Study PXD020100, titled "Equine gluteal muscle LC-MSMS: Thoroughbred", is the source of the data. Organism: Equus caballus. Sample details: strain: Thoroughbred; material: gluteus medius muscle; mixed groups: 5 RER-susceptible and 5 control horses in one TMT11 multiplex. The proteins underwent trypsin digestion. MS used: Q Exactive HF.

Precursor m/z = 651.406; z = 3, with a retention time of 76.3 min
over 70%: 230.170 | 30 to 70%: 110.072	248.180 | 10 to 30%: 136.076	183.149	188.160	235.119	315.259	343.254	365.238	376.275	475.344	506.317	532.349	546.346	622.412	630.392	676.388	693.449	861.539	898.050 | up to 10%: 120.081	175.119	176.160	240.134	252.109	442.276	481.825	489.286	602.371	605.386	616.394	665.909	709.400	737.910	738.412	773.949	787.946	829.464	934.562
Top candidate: [TMT6plex]-LYVK[TMT6plex]EPAAFVK[TMT6plex]
ID confidence: almost certain
Modifications: a TMT 6/10/11-plex tag on the N-terminus, a TMT 6/10/11-plex tag on K4 and a TMT 6/10/11-plex tag on K11
Calculated mass: 1951.2115 Da
Matched intensity: 55%
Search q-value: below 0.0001
Organism: Equus caballus
Precursor neutral mass: 1951.196 Da
Peak assignments: imm. F (120.08), imm. Y (136.08), whole tag (230.17), internal PAA (240.13), a1 (315.26), b1 (343.25), y1 (376.28), y2 (475.34), b4^2 (481.83), b2 (506.32), b5^2 (546.35), b3 (605.39), y3 (622.41), b7^2 (630.39), b8^2 (665.91), y4 (693.45), y6 (861.54)